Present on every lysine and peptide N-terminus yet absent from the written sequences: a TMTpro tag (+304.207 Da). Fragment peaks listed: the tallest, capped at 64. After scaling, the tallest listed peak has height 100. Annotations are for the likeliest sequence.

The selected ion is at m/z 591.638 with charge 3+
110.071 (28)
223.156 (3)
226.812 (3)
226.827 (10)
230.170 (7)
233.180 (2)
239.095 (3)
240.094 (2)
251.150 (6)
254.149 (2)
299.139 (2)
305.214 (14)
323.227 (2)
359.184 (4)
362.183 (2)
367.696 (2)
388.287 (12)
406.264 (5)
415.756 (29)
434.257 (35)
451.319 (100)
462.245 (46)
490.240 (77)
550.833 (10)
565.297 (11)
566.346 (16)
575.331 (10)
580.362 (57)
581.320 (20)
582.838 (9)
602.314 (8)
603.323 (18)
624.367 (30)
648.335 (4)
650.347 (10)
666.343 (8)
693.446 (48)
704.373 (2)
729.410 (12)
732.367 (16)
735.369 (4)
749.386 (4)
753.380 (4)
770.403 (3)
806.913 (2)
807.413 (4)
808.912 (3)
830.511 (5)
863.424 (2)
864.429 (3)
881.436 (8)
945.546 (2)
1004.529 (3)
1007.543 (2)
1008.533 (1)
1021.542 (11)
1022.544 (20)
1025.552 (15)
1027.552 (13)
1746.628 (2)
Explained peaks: 305.214 whole tag, 406.264 a1, 434.257 b1, 451.319 y1, 565.297 b2, 566.346 y2, 648.335 b3-18, 666.343 b3, 729.410 y3, 735.369 b4-18, 753.380 b4, 863.424 b5-18, 881.436 b5
Peptide call: EMTSQYYDK (prob. 99%)
Mods: only the fixed ones | Matched intensity: 28% | Bond coverage: 8 of 8 | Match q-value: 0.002 | Neutral mass: 1771.892 Da | Stretches of unproven order: none

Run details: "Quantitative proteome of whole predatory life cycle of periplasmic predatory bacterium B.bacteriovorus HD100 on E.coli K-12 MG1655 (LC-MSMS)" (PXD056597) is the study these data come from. Biological source: Bdellovibrio bacteriovorus HD100. Peptides were produced with trypsin as the protease. Note that the instrument was Orbitrap Fusion Lumos.